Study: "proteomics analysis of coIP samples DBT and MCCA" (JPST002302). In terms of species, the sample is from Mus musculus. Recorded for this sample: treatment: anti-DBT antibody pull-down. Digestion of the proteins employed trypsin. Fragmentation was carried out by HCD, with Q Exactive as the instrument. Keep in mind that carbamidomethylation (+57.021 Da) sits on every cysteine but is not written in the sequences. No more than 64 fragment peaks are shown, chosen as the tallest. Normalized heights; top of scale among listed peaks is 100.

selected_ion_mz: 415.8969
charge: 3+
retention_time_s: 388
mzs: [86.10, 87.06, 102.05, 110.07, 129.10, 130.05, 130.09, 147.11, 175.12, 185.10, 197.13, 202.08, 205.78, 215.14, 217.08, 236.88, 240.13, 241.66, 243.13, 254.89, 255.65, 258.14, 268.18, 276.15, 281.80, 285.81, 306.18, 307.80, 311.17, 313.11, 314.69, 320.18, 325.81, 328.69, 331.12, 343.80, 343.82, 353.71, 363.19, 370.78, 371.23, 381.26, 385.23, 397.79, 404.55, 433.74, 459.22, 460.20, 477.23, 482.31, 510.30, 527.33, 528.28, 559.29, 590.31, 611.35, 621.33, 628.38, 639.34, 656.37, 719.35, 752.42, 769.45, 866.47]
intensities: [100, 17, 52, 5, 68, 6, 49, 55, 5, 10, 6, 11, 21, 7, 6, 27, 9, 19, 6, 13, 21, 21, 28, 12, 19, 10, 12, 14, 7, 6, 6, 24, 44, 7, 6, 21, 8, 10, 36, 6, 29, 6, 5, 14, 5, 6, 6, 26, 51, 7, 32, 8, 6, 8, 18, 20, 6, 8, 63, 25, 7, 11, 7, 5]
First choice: KRLEELNSEK
ID confidence: 0.99
PTMs: none
Formula: C52H92N16O19
Calculated mass: 1244.6725 Da
Cleavages seen: 7 of 9
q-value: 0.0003
Residues the ladder does not order: R2-E4
Peaks accounted for:
mz,ion
86.10,immonium L/I
129.10,y1-H2O
639.34,b5-NH3
147.11,y1
102.05,immonium E
477.23,y4
130.09,y1-NH3
363.19,y3
510.30,b4-NH3
268.18,b2-NH3
460.20,y4-NH3
656.37,b5
320.18,b5-NH3(2+)
258.14,y2-H2O
255.65,b4-NH3(2+)
590.31,y5
87.06,immonium N
276.15,y2
752.42,b6-NH3
202.08,NS internal
628.38,a5
527.33,b4
559.29,y9(2+)
769.45,b6
719.35,y6
215.14,LE-CO internal
328.69,b5(2+)
459.22,y4-H2O
381.26,b3-NH3
331.12,NSE internal
217.08,SE internal
433.74,b7-NH3(2+)
528.28,RLEE internal
313.11,NSE-H2O internal
243.13,LE internal
385.23,b6(2+)
866.47,b7-NH3